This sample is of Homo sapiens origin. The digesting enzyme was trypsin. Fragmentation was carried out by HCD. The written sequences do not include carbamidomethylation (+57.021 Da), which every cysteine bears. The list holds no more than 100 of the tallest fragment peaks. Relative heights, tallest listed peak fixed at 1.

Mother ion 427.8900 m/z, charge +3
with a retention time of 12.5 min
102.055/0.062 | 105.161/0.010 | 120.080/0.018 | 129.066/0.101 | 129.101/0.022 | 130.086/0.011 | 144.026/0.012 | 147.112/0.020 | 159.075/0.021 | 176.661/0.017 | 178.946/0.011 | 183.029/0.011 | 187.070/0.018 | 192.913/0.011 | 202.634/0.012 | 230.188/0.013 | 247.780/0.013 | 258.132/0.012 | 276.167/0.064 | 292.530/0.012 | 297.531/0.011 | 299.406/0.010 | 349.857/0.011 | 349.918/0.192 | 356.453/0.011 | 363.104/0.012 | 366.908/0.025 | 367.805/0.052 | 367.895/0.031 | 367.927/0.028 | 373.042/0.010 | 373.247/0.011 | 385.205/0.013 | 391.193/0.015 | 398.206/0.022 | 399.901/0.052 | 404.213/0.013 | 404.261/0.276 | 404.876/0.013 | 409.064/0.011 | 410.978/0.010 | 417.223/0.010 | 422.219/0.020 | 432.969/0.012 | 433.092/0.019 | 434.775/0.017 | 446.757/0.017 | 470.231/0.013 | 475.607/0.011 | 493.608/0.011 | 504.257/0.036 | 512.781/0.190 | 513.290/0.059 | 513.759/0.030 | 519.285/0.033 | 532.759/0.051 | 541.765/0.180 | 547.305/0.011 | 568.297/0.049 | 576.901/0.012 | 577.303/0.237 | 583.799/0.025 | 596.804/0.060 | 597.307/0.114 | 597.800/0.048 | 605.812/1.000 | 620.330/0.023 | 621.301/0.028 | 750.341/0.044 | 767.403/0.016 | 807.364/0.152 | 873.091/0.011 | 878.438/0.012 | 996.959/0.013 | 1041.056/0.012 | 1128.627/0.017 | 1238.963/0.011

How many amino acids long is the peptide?
A total of 11 residues.

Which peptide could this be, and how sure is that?
AGETRFTDTRK
Probability: 0.99
Close rivals: none in contention

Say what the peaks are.
imm. E = 102.055, imm. F = 120.080, b2 = 129.066, y1-H2O = 129.101, y1-NH3 = 130.086, y1 = 147.112, internal-GE-CO = 159.075, internal-GE = 187.070, y3^2+ = 202.634, b5^2+ = 258.132, y9^3+ = 385.205, y10^3+ = 404.213, y3 = 404.261, y8^2+ = 512.781, y4 = 519.285, y9-H2O^2+ = 568.297, y9^2+ = 577.303, y10-H2O^2+ = 596.804, y10^2+ = 605.812, y5 = 620.330, y6 = 767.403